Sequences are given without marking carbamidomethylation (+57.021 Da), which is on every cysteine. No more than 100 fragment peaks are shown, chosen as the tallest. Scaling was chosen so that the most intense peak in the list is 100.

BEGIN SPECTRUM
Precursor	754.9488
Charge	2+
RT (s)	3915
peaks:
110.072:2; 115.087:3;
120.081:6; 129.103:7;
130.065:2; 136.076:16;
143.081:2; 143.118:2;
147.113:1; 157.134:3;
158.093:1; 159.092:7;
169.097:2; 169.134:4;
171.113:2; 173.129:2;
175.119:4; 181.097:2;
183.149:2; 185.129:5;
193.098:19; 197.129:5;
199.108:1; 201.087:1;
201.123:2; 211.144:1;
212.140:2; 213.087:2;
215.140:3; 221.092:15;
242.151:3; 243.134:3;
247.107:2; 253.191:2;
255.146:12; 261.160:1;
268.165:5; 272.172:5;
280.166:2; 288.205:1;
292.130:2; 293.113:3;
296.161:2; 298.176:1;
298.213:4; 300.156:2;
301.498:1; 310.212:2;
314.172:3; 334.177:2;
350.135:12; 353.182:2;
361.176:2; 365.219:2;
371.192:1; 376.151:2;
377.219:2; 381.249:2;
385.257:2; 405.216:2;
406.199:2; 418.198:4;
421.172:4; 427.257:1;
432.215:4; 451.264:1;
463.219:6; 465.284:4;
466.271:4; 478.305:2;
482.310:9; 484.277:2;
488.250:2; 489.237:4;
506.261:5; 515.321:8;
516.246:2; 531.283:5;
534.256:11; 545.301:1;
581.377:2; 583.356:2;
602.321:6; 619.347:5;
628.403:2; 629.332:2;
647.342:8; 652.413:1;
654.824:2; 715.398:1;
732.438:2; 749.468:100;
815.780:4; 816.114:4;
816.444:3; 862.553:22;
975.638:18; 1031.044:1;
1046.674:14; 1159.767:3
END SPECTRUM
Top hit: GYELALIPAVPLPR [99%]
Modified residues: none
Chemical formula: C72H117N17O18
Precursor mass error: +4.5 ppm
Share of listed intensity explained: 73%
Backbone bonds with an ion: 12 of 13
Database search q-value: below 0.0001
Protein match: UDP-N-acetylglucosamine--N-acetylmuramyl-(pentapeptide) pyrophosphoryl-undecaprenol N-acetylglucosamine transferase (murG, A0ABY6I3R8)
Measured neutral mass: 1507.883 Da
Order not shown by the fragments: G1-Y2
Marked peaks: 749.468 -> y7, 862.553 -> y8, 193.098 -> a2, 975.638 -> y9, 136.076 -> imm. Y, 221.092 -> b2, 1046.674 -> y10, 350.135 -> b3, 255.146 -> y2-NH3, 534.256 -> b5, 482.310 -> y4, 647.342 -> b6, 463.219 -> b4, 197.129 -> VP internal, 506.261 -> a5, 272.172 -> y2, 268.165 -> PAV internal, 619.347 -> a6, 185.129 -> LA internal, 465.284 -> y4-NH3, 169.134 -> VP-CO internal, 175.119 -> y1, 298.213 -> LAL internal, 314.172 -> ELA internal, 1159.767 -> y11, 293.113 -> YE internal, 243.134 -> EL internal, 215.140 -> EL-CO internal, 157.134 -> LA-CO internal, 183.149 -> IP-CO internal, 169.097 -> PA internal, 516.246 -> b5-H2O, 296.161 -> ELA-H2O internal, 478.305 -> PAVPL internal, 406.199 -> YEL internal, 171.113 -> AV internal, 732.438 -> y7-NH3, 381.249 -> IPAV internal, 365.219 -> PAVP internal, 143.118 -> AV-CO internal, 629.332 -> b6-H2O, 310.212 -> VPL internal, 385.257 -> y3, 581.377 -> y5, 211.144 -> IP internal, 652.413 -> y6, 158.093 -> y1-NH3, 427.257 -> ELAL internal

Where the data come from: Sample organism: Streptomyces peucetius subsp. caesius. The digestion used trypsin. Fragment spectra were generated by HCD and measured on Q Exactive HF.